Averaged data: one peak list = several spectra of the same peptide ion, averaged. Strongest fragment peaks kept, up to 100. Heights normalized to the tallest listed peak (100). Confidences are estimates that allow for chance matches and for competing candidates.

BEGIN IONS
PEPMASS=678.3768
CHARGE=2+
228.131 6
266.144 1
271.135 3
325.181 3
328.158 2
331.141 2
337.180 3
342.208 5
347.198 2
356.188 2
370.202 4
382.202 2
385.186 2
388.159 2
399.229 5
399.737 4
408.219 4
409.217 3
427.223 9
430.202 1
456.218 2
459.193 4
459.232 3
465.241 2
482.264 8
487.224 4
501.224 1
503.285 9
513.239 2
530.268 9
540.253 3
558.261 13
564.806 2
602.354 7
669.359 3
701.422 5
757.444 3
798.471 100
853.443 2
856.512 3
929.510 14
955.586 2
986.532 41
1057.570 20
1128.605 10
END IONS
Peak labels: 347.198: y3, 503.285: y5, 602.354: y6, 701.422: y7, 798.471: y8, 399.737: y8(2+), 929.510: y9, 986.532: y10, 1057.570: y11, 1128.605: y12, 564.806: y12(2+), 228.131: b3, 370.202: b5, 427.223: b6, 558.261: b7, 853.443: b10, 342.208: y7-H2O(2+), 409.217: b6-H2O, 540.253: b7-H2O, 399.229: a6, 530.268: a7, 669.359: prec-H2O(2+), 331.141: internal-AAGM, 385.186: internal-GMPV
Best hit: AGVAAGMPVVGVATR (99%)
Mods: none | Formula: C58H102N18O17S | Monoisotopic mass: 1354.7391 Da | Order not fixed by the main ion series: A1-V3, G11-V12, A13-R15

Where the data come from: Organism of origin: Zea mays. Acquired with CID fragmentation.